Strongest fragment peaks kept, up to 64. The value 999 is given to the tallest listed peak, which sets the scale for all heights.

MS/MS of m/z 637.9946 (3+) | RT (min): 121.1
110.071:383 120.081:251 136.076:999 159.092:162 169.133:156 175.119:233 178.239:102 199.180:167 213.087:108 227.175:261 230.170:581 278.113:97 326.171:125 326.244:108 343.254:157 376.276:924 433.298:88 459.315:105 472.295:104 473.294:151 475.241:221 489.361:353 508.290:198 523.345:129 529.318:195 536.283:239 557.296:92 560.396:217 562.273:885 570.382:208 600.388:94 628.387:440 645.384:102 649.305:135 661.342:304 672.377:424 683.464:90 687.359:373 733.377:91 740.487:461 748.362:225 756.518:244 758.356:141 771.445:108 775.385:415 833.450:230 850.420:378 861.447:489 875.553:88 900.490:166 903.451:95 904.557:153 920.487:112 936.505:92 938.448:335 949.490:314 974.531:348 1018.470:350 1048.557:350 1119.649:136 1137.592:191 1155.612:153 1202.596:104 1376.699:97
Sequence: LDGLHPDLIYNVSWNR (prob. 99%)
Mods: none
Chemical formula: C87H130N24O25
Calculated mass: 1910.9639 Da
Error: -1.0 ppm
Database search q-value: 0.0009
Protein: Coronin (CORO1B, A0ABI8A6A9)
Location: 319-334
Species: Felis catus
Fragment ions: 136.076 (Imm-Y), 562.273 (y4), 861.447 (b8), 775.385 (y6), 110.071 (Imm-H), 974.531 (b9), 938.448 (y7), 661.342 (y5), 536.283 (b5), 175.119 (y1), 833.450 (a8), 748.362 (b7), 475.241 (y3), 508.290 (a5), 1137.592 (b10), 159.092 (Imm-W), 758.356 (y6-NH3), 326.171 (int PDL), 1376.699 (y11)

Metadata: Taxonomy: Felis catus. Sample details: material: kidney medulla. Enzymatic digestion was performed using trypsin. MS instrument: Orbitrap Fusion Lumos.